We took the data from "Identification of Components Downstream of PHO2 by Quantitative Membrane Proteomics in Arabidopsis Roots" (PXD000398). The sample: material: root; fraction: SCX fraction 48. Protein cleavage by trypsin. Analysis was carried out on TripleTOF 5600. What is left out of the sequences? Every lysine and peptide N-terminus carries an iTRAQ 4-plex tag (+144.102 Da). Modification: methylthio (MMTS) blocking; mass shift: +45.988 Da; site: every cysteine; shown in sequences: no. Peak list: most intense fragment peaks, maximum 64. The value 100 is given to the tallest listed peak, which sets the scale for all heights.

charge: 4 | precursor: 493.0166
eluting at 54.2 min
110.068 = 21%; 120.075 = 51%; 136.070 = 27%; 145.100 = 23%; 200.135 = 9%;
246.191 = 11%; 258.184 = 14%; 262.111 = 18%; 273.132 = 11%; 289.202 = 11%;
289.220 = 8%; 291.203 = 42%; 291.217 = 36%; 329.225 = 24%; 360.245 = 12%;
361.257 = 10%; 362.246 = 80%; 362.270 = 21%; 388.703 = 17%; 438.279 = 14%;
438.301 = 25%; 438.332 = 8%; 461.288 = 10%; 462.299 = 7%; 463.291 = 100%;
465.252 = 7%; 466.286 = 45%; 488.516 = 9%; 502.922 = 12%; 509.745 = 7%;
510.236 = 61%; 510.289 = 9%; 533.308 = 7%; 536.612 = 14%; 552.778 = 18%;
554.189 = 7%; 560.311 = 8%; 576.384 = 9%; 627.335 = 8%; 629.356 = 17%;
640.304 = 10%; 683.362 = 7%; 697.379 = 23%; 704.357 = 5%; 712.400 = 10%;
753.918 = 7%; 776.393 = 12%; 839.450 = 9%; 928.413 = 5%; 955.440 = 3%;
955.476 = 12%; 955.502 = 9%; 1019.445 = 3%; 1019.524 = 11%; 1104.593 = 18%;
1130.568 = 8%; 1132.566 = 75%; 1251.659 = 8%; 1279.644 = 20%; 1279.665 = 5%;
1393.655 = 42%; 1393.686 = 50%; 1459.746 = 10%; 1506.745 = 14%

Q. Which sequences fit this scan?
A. LAHYM[+15.9949]QDIFNITAK
Est. probability: 99%

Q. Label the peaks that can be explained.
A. 291.217 -> y1+; 362.246 -> y2+; 463.291 -> y3+; 576.384 -> y4+; 533.308 -> y8++; 329.225 -> b2+; 466.286 -> b3+; 629.356 -> b4+; 776.393 -> b5+; 388.703 -> b5++; 510.236 -> b7++; 1132.566 -> b8+; 1279.644 -> b9+; 640.304 -> b9++; 1393.655 -> b10+; 1506.745 -> b11+; 955.476 -> b7-CH4SO+; 438.301 -> a3+; 488.516 -> p-H2O++++; 554.189 -> internal YM[+15.9949]QD

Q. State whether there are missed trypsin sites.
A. No missed sites.

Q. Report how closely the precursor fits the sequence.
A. Theory gives m/z 493.0168; the error is then -0.5 ppm.